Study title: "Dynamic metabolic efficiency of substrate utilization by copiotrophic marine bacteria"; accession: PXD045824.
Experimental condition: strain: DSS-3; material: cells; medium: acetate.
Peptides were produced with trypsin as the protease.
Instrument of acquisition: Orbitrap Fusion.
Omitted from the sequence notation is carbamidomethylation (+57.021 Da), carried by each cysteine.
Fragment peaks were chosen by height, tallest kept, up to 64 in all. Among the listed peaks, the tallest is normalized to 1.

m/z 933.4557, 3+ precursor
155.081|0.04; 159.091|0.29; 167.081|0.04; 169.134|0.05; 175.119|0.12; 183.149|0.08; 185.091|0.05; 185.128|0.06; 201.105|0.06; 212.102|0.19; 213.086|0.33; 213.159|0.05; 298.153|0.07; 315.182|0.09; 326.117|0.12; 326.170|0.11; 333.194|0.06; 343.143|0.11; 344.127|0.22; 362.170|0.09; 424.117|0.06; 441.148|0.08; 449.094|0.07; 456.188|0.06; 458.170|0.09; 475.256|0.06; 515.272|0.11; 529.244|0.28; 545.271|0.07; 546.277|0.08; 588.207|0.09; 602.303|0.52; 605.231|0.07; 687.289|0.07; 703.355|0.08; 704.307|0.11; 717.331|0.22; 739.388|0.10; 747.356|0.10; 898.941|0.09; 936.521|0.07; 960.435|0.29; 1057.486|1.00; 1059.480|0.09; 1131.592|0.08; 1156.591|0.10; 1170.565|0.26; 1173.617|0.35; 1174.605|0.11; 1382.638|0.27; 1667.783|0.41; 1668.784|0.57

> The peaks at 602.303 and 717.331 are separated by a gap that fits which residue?
Delta = 115.028; match: aspartate (D) (residue mass 115.027).

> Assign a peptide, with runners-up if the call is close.
1. NPMDFVLWKPSTPDLPGWDSPWGR	90%

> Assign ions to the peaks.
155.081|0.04 PG internal; 159.091|0.29 immonium W; 167.081|0.04 PS-18 internal; 169.134|0.05 unknown; 175.119|0.12 y1; 183.149|0.08 unknown; 185.091|0.05 PS internal; 185.128|0.06 unknown; 201.105|0.06 unknown; 212.102|0.19 b2; 213.086|0.33 PD internal; 213.159|0.05 VL internal; 298.153|0.07 unknown; 315.182|0.09 WK internal; 326.117|0.12 b3-17; 326.170|0.11 PDL internal; 333.194|0.06 unknown; 343.143|0.11 b3; 344.127|0.22 PMD internal; 362.170|0.09 DFV internal; 424.117|0.06 unknown; 441.148|0.08 b4-17; 449.094|0.07 unknown; 456.188|0.06 PGWD internal; 458.170|0.09 b4; 475.256|0.06 DFVL internal; 515.272|0.11 y4; 529.244|0.28 y9(2+); 545.271|0.07 unknown; 546.277|0.08 unknown; 588.207|0.09 b5-17; 602.303|0.52 y5; 605.231|0.07 b5; 687.289|0.07 unknown; 703.355|0.08 unknown; 704.307|0.11 b6; 717.331|0.22 y6; 739.388|0.10 unknown; 747.356|0.10 unknown; 898.941|0.09 unknown; 936.521|0.07 unknown; 960.435|0.29 y8; 1057.486|1.00 y9; 1059.480|0.09 unknown; 1131.592|0.08 unknown; 1156.591|0.10 unknown; 1170.565|0.26 y10; 1173.617|0.35 unknown; 1174.605|0.11 unknown; 1382.638|0.27 y12; 1667.783|0.41 y15; 1668.784|0.57 y15 13C

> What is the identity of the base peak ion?
Peak m/z 1057.486 -> y9: the last 9 residues (PGWDSPWGR), charge 1+.

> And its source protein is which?
Cysteine--tRNA ligase (cysS, Q5LRJ6, Ruegeria pomeroyi), residues 181 to 204.

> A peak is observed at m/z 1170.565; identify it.
The ion at m/z 1170.565 is y10, corresponding to the last 10 residues (LPGWDSPWGR), charge 1+.

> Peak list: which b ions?
b2, b3, b4, b5 and b6.